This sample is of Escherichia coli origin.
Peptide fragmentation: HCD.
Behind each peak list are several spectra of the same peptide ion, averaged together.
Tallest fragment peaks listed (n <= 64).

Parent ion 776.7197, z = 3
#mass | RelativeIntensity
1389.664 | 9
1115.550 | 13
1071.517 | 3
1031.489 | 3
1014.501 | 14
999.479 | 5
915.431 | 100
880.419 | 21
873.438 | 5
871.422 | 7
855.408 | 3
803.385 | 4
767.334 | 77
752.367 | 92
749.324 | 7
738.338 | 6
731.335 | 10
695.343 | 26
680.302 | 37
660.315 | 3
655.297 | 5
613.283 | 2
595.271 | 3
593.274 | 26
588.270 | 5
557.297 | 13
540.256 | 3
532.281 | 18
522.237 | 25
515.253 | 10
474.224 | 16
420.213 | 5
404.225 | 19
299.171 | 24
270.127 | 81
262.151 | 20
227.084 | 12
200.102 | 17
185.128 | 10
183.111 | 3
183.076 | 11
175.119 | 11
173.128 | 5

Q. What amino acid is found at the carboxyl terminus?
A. That is arginine (R).

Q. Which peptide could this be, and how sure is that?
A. IANLFDK[Label:2H(4)]DYETVYGYQTAGR - confident

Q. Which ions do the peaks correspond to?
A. [(175.119, "y1"), (185.128, "b2"), (299.171, "b3"), (404.225, "y4"), (515.253, "y5-NH3"), (532.281, "y5"), (540.256, "internal K[Label:2H(4)]DYE"), (695.343, "y6"), (752.367, "y7"), (915.431, "y8"), (1014.501, "y9"), (1115.550, "y10")]

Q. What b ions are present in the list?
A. b2 and b3.

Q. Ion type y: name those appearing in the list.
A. y1, y4, y5, y6, y7, y8, y9 and y10.